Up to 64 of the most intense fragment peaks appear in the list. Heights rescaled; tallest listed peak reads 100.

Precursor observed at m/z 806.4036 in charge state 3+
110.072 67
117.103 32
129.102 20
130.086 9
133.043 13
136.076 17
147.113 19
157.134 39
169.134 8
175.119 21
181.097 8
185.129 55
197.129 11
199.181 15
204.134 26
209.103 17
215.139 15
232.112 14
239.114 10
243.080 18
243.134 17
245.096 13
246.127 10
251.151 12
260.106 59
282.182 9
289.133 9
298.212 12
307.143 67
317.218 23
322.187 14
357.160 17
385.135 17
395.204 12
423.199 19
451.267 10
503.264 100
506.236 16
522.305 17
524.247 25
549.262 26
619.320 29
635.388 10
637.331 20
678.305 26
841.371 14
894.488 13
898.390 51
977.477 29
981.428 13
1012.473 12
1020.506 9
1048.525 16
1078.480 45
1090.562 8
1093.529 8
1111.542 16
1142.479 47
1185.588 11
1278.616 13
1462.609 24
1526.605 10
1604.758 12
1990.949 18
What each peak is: 147.113 is y1, 204.134 is y2, 317.218 is y3, 1048.525 is y12, 1185.588 is y13, 1604.758 is y16, 1990.949 is y20, 185.129 is b2, 298.212 is b3, 129.102 is y1-H2O, 130.086 is y1-NH3, 157.134 is a2, 110.072 is H immonium, 136.076 is Y immonium
Peptide: LALESGELYQQHGSGDSAASVLGK
P(correct): 90%
Close rivals: none
Modified residues: none
Chemical formula: C103H165N29O38
Calculated monoisotopic mass: 2416.1870 Da
Bonds covered: 9 of 23
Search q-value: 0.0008
Organism: Spodoptera frugiperda
Precursor neutral mass: 2416.189 Da
Residues the ladder does not order: L1-A2, S5-L8, Y9-Q11, G13-V21

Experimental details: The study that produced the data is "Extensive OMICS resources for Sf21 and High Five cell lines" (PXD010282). Organisms in this study: Spodoptera frugiperda and Trichoplusia ni. Sample details: strain: Sf21; material: cells; extract: tryptic peptides, high pH reversed-phase prefractionated; method: MaxQuant Andromeda peak list, HCD FTMS. The digestion used trypsin. The peak lists were processed by MaxQuant, which moves fragments of known charge to their 1+ m/z.